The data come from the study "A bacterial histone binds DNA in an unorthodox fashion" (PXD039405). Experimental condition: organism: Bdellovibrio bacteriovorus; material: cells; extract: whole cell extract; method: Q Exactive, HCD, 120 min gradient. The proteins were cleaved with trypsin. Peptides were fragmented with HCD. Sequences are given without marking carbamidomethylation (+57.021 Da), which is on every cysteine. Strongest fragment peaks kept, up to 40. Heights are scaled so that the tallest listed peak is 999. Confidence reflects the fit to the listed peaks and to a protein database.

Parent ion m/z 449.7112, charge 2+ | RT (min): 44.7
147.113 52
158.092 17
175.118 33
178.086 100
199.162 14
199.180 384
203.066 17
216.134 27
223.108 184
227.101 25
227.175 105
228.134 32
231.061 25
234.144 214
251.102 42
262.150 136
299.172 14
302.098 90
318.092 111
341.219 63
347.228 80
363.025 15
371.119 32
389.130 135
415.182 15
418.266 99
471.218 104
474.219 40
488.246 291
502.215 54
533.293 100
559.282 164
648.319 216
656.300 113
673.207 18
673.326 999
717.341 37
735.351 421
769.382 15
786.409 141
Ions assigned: 147.113 is y1, 234.144 is y2, 347.228 is y3, 418.266 is y4, 533.293 is y5, 648.319 is y6, 735.351 is y7, 251.102 is b2, 216.134 is y2-H2O, 717.341 is y7-H2O, 223.108 is a2, 302.098 is internal DDA, 318.092 is internal SDD, 389.130 is internal SDDA, 415.182 is internal DDAL
First choice: YSDDALSK
Confidence: high, 99%
Modified residues: none | Formula: C38H59N9O16 | Monoisotopic mass: 897.4080 Da | Share of listed intensity explained: 38% | Precursor neutral mass: 897.408 Da | Specificity: one end was not made by the enzyme | Residues whose order the peaks leave open: none